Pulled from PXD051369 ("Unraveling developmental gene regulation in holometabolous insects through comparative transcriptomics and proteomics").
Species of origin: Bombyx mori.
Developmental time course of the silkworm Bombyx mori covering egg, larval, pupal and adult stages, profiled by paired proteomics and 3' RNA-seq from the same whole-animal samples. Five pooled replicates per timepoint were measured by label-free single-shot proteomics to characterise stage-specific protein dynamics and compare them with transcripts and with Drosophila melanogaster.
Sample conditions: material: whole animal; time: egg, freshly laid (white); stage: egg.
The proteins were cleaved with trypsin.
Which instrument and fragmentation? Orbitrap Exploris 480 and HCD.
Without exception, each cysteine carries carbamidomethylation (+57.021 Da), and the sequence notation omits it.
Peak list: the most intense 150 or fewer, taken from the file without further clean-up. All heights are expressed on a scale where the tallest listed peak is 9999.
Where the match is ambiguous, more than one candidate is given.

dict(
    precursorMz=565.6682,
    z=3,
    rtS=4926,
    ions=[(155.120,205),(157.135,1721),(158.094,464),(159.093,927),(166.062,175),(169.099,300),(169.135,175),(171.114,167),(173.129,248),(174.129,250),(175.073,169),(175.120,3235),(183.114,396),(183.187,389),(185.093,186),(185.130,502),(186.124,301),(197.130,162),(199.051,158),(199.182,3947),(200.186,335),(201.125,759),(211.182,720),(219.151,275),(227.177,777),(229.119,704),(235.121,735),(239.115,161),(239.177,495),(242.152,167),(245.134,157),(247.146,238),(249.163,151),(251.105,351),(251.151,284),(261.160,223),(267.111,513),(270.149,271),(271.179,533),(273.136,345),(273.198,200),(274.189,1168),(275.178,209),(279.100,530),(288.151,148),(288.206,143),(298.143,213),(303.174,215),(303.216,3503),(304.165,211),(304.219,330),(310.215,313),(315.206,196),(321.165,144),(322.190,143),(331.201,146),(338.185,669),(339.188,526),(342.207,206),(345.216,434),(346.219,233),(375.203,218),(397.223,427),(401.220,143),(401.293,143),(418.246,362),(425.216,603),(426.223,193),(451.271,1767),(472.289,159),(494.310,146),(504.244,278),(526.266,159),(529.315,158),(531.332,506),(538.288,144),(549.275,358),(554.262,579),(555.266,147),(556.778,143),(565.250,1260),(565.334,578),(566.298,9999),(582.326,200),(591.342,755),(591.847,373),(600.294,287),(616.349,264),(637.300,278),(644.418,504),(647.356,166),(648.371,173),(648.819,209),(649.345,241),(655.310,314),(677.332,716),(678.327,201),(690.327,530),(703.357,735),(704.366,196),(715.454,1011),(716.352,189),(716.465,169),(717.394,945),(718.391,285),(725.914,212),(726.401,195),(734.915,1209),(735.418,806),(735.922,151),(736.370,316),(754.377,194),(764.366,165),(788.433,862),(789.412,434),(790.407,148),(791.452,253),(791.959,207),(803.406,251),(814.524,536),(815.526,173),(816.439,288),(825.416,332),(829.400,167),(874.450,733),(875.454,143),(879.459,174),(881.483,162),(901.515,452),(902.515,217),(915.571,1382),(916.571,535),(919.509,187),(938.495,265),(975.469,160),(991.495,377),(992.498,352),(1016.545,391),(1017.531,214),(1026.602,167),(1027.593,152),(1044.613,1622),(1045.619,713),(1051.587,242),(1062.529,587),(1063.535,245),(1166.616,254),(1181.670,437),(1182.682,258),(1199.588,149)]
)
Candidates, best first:
#1 LISSLHETVALLDKR (99%)
Modifications: none | Formula: C75H131N21O23 | Calculated monoisotopic mass: 1693.9727 Da | Precursor mass error: +6.0 ppm | Explained intensity: 36% | Cleavages seen: 12 of 14 | Stretches of unproven order: S3-L5
Fragment ions: y1-NH3 at 158.094 | y1 at 175.120 | a2 at 199.182 | a2 isotope at 200.186 | b2 at 227.177 | y2 at 303.216 | y2 isotope at 304.219 | internal SLH at 338.185 | internal LLD at 342.207 | y3-NH3 at 401.220 | y3 at 418.246 | internal SSLH at 425.216 | internal SSLH isotope at 426.223 | y4 at 531.332 | y10-H2O^2+ at 582.326 | y10^2+ at 591.342 | y10^2+ isotope at 591.847 | y5 at 644.418 | y6 at 715.454 | y13-H2O^2+ at 725.914 | y13-NH3^2+ at 726.401 | y13^2+ at 734.915 | y13^2+ isotope at 735.418 | y13^2+ 2nd isotope at 735.922 | y14^2+ at 791.452 | y14^2+ isotope at 791.959 | y7 at 814.524 | y7 isotope at 815.526 | b8 at 881.483 | y8 at 915.571 | y8 isotope at 916.571 | y9-H2O at 1026.602 | y9 at 1044.613 | y9 isotope at 1045.619 | b10 at 1051.587 | y10 at 1181.670 | y10 isotope at 1182.682